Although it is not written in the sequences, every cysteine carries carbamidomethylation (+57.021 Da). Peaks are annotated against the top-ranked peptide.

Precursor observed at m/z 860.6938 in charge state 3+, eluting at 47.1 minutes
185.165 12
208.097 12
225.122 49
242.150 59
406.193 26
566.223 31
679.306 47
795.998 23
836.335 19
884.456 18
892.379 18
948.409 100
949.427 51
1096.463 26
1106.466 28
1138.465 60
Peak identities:
y4+: 406.193
y5+ +C: 566.223
y6+ +I: 679.306
y9+ +GPD: 948.409
b2+ +LQ: 242.150
b2-NH3+: 225.122
b15-H2O++: 836.335
Peptide: LQGGADEDKYNM[Oxidation]M[Oxidation]FGPDICGSDK (prob. 60%)
Precursor neutral mass: 2579.060 Da

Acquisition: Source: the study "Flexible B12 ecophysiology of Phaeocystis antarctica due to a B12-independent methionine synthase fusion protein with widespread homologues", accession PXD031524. Organism: Phaeocystis antarctica. The enzyme used for digestion was trypsin. Source instrument: Q Exactive.